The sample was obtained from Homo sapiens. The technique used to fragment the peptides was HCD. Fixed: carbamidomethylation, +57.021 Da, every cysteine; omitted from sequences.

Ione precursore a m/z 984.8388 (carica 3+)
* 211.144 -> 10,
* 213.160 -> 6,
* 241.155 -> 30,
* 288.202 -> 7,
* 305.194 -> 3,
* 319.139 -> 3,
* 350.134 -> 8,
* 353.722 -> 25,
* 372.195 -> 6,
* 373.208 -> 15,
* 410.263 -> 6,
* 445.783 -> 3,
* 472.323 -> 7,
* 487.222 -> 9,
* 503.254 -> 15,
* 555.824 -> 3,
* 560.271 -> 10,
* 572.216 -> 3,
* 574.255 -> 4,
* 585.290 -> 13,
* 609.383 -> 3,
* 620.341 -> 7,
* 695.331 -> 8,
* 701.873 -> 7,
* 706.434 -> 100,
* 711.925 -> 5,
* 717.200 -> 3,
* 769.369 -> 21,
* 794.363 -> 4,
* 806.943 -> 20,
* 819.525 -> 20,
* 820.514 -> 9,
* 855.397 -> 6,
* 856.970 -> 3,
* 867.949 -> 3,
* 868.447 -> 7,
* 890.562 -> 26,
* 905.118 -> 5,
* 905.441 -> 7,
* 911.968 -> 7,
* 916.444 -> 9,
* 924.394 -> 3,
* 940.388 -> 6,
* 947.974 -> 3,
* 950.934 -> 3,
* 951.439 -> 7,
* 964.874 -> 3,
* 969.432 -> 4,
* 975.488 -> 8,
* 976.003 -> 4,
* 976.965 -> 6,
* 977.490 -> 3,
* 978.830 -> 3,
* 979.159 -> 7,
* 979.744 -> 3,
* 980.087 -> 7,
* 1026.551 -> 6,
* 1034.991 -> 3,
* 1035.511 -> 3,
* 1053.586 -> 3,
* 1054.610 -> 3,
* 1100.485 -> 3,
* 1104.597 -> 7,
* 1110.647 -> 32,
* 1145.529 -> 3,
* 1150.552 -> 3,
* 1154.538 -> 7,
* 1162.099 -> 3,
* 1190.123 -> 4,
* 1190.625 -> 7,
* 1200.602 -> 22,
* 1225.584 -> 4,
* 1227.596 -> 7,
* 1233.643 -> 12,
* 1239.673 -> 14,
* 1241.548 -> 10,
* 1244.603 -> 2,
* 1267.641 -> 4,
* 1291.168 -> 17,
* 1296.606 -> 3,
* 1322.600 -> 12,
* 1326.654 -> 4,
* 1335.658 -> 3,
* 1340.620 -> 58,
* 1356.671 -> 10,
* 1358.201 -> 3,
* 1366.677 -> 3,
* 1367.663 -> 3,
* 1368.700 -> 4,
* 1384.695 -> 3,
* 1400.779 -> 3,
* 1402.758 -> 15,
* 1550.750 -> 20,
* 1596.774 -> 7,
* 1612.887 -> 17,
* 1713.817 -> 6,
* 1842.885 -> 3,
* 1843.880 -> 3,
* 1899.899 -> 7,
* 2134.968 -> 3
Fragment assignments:
| m/z | ion |
|---|---|
| 288.202 | y2 +LR |
| 472.323 | y4 +AI |
| 609.383 | y5 +H |
| 305.194 | y5++ |
| 706.434 | y6 +P |
| 353.722 | y6++ |
| 819.525 | y7 +L |
| 410.263 | y7++ |
| 890.562 | y8 +A |
| 445.783 | y8++ |
| 1110.647 | y10 +GY |
| 555.824 | y10++ |
| 1239.673 | y11 +E |
| 620.341 | y11++ |
| 1402.758 | y12 +Y |
| 701.873 | y12++ |
| 1612.887 | y14 +PI |
| 806.943 | y14++ |
| 213.160 | b2 +IV |
| 1842.885 | b17 |
| 1899.899 | b18 +G |
| 1267.641 | b24-H2O++ |
| 978.830 | prec-H2O+++ |
| 979.159 | prec-NH3+++ |
| 350.134 | int. YEG |
| 560.271 | int. PIYEG |
| 1843.880 | b17 iso1 |
Proposed peptide: IVM(+15.99)DSGDGVTHIVPIYEGYALPHAILR (highly likely)
Monoisotopic mass: 2951.5215 Da
Error: -9.1 ppm
Protein: Beta-actin-like protein 2 (ACTBL2, Q562R1)
Location: 152-178